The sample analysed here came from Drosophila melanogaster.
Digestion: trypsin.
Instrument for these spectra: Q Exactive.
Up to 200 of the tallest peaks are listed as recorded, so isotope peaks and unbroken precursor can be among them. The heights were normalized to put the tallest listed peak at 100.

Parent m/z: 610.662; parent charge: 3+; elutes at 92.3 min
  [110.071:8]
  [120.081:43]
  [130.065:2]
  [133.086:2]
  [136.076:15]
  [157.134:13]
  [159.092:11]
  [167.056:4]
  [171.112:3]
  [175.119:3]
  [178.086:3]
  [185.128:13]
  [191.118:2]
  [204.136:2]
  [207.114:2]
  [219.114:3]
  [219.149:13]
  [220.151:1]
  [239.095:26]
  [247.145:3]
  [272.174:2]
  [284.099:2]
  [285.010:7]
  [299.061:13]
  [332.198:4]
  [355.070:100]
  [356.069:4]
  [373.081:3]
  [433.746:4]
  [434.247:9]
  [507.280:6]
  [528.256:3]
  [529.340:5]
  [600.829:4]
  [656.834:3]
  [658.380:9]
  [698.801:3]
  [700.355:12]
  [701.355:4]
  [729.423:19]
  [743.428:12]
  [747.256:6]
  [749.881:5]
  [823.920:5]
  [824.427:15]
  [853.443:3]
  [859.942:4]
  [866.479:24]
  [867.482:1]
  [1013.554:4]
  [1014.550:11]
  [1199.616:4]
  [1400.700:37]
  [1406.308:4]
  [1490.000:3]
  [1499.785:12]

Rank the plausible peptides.
LAFVAEWFHAEAGIIR (prob. 99%)

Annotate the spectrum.
  175.119 y1
  529.340 y5
  658.380 y6
  729.423 y7
  866.479 y8
  433.746 y8++
  1013.554 y9
  507.280 y9++
  1199.616 y10
  700.355 y12++
  749.881 y13++
  185.128 b2
  332.198 b3
  157.134 a2
  110.071 H immonium
  120.081 F immonium
  159.092 W immonium
  867.482 y8 isotope

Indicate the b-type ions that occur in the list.
b2 and b3.

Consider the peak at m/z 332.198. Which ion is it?
That peak, m/z 332.198, is b3: the first 3 residues (LAF), charge 1+.

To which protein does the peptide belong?
RE01365p (nmdyn-D7, Q8SZV8), residues 13 to 28.

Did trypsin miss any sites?
None present.